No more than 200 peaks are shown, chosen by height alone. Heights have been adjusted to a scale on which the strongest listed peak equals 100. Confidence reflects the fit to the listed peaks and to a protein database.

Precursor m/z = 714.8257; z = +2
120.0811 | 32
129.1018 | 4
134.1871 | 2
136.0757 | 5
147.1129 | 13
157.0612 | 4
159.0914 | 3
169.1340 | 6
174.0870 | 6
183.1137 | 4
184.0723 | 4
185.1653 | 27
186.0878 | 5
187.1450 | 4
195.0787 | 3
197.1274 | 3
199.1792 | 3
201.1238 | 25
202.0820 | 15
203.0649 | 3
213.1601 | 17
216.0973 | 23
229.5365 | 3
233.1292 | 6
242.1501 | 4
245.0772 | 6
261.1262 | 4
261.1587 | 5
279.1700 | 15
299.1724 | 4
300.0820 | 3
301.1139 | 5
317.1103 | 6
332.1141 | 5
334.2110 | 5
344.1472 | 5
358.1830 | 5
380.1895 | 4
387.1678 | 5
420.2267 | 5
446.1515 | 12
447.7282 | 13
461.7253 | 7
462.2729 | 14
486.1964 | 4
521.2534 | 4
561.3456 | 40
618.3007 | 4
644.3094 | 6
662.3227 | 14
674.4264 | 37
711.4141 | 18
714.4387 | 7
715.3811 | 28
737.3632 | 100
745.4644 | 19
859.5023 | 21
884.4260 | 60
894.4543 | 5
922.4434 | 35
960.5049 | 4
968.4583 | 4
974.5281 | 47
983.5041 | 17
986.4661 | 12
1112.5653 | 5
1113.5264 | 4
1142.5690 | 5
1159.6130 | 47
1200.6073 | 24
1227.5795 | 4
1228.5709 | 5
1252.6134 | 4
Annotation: 147.1129 (y(1)), 420.2267 (y(3)), 737.3632 (y(6)), 884.4260 (y(7)), 983.5041 (y(8)), 1227.5795 (y(10)), 202.0820 (b(2)), 317.1103 (b(3)), 446.1515 (b(4)), 129.1018 (y(1)-18), 184.0723 (b(2)-18), 300.0820 (b(3)-17), 174.0870 (a(2)), 344.1472 (internal DEV), 120.0811 (imm. F), 136.0757 (imm. Y), 159.0914 (imm. W)
Peptide: NSDEVFPGYSWK, probability 99%
Theoretical neutral mass: 1427.6357 Da | Protein match: LOW QUALITY PROTEIN: laminin subunit alpha (LOC113499980, A0A7E5W722) | Species: Trichoplusia ni

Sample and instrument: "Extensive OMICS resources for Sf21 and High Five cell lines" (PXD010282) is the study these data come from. Species listed for the study: Spodoptera frugiperda and Trichoplusia ni. Sample details: strain: High Five; material: cells; extract: tryptic peptides, high pH reversed-phase prefractionated; method: MaxQuant Andromeda peak list, HCD FTMS. Digest: trypsin. Where isotope peaks gave a fragment's charge, it was converted to its singly charged m/z.